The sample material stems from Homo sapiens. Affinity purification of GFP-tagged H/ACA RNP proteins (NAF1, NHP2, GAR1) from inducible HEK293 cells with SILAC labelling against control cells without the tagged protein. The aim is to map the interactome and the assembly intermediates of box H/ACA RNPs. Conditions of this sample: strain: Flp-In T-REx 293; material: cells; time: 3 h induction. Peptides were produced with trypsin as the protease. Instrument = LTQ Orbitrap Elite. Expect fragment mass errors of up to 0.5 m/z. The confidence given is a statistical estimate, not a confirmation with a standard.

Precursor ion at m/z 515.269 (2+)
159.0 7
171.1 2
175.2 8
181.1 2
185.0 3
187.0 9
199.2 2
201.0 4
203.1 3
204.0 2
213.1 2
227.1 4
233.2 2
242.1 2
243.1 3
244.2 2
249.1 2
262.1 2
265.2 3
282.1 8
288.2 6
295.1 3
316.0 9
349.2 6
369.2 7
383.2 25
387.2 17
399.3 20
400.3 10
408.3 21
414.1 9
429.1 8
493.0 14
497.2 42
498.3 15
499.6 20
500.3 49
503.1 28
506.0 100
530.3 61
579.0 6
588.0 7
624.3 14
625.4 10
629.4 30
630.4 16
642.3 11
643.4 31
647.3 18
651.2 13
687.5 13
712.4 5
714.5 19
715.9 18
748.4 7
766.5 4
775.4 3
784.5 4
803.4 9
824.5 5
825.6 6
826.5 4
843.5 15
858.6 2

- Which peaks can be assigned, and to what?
  181.1 -> y1, 187.0 -> b2, 265.2 -> y2-NH3, 282.1 -> y2, 288.2 -> a3, 369.2 -> b4-H2O, 383.2 -> y3, 387.2 -> b4, 500.3 -> b5, 506.0 -> precursor-H2O++, 530.3 -> y4, 629.4 -> b6-H2O, 630.4 -> b6-H2O iso1, 643.4 -> y5, 647.3 -> b6, 714.5 -> y6, 748.4 -> b7, 843.5 -> y7

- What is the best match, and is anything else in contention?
  GEEALFTTR[+6.0201]
Estimated confidence: 99%

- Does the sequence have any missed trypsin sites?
  None were missed.

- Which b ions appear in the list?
  b2, b4, b5, b6 and b7.